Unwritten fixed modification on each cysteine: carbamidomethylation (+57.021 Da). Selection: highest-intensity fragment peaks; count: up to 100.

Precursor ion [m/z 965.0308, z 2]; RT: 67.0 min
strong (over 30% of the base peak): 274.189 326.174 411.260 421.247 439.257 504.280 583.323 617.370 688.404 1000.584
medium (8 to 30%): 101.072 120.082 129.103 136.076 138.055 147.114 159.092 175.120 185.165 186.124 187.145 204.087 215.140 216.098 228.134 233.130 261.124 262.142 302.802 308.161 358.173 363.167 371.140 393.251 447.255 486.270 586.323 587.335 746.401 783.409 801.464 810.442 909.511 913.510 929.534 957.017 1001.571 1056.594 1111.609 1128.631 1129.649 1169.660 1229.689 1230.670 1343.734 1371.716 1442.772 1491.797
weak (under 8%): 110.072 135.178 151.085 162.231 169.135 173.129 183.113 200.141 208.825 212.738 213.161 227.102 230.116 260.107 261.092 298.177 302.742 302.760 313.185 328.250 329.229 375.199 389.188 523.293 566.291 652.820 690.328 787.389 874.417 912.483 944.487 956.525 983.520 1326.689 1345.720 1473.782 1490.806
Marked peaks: {"y1 +K": 147.11, "y2 +D": 262.14, "y4 +GK": 447.26, "y5 +G": 504.28, "y6 +I": 617.37, "y7 +A": 688.40, "y9 +QI": 929.53, "y10 +A": 1000.58, "y11 +Q": 1128.63, "y12 +T": 1229.69, "y13 +N": 1343.73, "y14 +F": 1490.81, "y17++ +LTI": 909.51, "b3 +(-17.03)-QLT": 326.17, "b4 +I": 439.26, "b5 +F": 586.32, "y1-H2O": 129.10, "y5-H2O": 486.27, "y11-NH3": 1111.61, "y13-NH3": 1326.69, "y14-NH3": 1473.78, "b3-H2O": 308.16, "b4-H2O": 421.25, "b7-H2O": 783.41, "a3": 298.18, "a4": 411.26, "p-NH3++": 956.53, "int GK": 186.12, "int LT-CO": 187.15, "int LT": 215.14, "int NT": 216.10, "int IGG": 228.13, "int TQ": 230.12, "int GGKD": 358.17, "int FNT": 363.17, "imm. Q": 101.07, "imm. F": 120.08}
Call: (-17.03)-QLTIFNTQAQIAIGGKDK
Estimated probability: 99%
Modified residues: cyclisation to pyroglutamate on the N-terminus | Calculated monoisotopic mass: 1928.0367 Da | Explained intensity: 54% | Bonds covered: 14 of 17 | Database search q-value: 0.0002 | Measured neutral mass: 1928.047 Da | Order not fixed by the main ion series: L2-T3, Q10-I11, G15-K16

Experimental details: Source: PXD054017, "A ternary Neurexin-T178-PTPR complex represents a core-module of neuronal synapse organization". The study's record names Mus musculus and Rattus norvegicus. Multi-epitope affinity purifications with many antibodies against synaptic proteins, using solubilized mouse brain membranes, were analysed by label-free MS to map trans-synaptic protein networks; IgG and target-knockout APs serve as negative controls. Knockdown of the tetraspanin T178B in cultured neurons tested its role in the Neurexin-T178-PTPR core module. enzyme=trypsin. Fragmented by HCD.